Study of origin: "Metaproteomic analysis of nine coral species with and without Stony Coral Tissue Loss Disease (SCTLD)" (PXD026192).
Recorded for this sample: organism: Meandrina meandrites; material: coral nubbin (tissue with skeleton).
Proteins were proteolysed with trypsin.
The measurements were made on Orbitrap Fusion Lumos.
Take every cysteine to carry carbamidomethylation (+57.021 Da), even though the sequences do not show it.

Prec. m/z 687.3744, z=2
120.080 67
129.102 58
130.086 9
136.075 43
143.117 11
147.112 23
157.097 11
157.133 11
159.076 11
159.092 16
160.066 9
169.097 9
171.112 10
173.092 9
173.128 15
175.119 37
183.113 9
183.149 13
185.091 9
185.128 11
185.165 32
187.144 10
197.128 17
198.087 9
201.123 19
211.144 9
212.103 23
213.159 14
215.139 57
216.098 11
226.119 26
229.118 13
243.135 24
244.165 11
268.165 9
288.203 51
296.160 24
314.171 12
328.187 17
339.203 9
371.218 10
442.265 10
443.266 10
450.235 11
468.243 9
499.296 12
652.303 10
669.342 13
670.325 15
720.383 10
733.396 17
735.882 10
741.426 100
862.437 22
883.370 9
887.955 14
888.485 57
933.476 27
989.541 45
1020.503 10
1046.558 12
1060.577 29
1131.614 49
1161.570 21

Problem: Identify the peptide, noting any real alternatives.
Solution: LVDLAEYAPNLR
Estimated confidence: 0.99

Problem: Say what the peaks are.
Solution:
288.203 y2
136.075 immonium Y
175.119 y1
185.165 a2
933.476 y8
296.160 internal LAE-H2O
862.437 y7
328.187 b3
733.396 y6
213.159 b2
1046.558 y9
314.171 internal LAE
499.296 y4

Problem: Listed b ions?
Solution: b2 and b3.

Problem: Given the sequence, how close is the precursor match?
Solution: Expected m/z 687.3748; deviation -0.6 ppm.

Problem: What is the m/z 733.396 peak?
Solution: The signal at m/z 733.396 is annotated y6: the last 6 residues (YAPNLR), charge 1+.

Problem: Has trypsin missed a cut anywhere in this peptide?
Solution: None were missed.